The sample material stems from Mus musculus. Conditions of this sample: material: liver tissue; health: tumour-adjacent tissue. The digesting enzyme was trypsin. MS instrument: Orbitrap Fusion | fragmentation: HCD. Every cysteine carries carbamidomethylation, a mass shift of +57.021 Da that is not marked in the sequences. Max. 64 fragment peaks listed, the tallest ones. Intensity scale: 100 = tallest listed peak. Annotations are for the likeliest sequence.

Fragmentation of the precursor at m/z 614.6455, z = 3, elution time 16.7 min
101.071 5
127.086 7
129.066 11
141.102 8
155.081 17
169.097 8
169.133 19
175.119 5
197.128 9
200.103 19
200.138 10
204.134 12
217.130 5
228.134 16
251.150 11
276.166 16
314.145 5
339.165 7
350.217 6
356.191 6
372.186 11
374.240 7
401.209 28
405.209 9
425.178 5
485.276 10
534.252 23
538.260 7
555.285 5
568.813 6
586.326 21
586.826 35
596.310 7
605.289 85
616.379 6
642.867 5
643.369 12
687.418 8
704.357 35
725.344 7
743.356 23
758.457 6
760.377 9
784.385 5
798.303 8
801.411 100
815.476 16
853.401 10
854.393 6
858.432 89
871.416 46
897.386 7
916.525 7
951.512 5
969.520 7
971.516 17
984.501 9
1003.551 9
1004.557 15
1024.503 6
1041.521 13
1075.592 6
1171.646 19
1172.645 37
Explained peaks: y1 175.119, y2 276.166, y3 405.209, y4 534.252, y5 605.289, y6 704.357, y7 801.411, y7 2+ 401.209, y8 858.432, y9 971.516, b2 372.186, b3 485.276, b5 743.356, b6 871.416, b7 984.501, b8 1041.521, y7-NH3 784.385, b4-H2O 596.310, b5-H2O 725.344, b6-H2O 853.401, b6-NH3 854.393, b8-NH3 1024.503, int(GP-CO) 127.086, int(GP) 155.081, int(PV-CO) 169.133, int(PV) 197.128, Q immonium 101.071
Potential peptides:
  K[GG]ELEEQLGPVAEETR - 0.99
Calculated monoisotopic mass: 1840.9167 Da | Bonds covered: 12 of 14 | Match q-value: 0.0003 | Protein match: Apolipoprotein E (Apoe, P08226) | Protein's organism: Mus musculus | Measured neutral mass: 1840.915 Da | Order not fixed by the main ion series: K1-E2